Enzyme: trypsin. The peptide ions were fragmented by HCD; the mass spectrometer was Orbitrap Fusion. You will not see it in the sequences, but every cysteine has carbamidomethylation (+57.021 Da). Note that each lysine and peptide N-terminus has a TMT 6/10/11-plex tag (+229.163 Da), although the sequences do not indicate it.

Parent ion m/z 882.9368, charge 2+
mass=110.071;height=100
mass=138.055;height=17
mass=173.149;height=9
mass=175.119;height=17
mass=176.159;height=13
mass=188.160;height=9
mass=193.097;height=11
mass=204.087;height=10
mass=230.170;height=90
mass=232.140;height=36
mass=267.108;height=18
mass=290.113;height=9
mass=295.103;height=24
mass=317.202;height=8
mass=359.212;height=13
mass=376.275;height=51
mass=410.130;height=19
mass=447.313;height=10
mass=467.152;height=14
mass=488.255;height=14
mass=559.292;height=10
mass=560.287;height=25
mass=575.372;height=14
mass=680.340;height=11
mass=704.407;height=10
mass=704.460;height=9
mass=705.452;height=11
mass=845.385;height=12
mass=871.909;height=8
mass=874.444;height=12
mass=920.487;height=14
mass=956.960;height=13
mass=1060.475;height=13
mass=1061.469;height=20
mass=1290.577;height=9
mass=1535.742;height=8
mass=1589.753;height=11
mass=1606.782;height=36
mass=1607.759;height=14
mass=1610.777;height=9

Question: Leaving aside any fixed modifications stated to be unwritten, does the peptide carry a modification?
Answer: None to report.

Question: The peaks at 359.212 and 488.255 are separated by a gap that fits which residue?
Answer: Peak-to-peak difference 129.043; matches glutamate (E), residue mass 129.043.

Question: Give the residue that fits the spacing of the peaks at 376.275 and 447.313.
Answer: gap=71.038; residue=alanine (A); residue mass=71.037

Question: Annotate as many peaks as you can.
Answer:
| m/z | ion |
|---|---|
| 230.170 | cleaved tag |
| 359.212 | b(1) |
| 376.275 | y(1) |
| 447.313 | y(2) |
| 488.255 | b(2) |
| 559.292 | b(3) |
| 575.372 | y(4) |
| 704.407 | y(5) |
| 845.385 | b(6) |
| 920.487 | y(7) |

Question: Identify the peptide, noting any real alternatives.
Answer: EEANGDTDEGAAK
ID confidence: confident, 99%
Next best: none in contention

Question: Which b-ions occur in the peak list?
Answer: b1, b2, b3 and b6.

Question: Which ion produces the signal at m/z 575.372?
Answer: That's y(4) at m/z 575.372, in other words the last 4 residues (GAAK), charge 1+.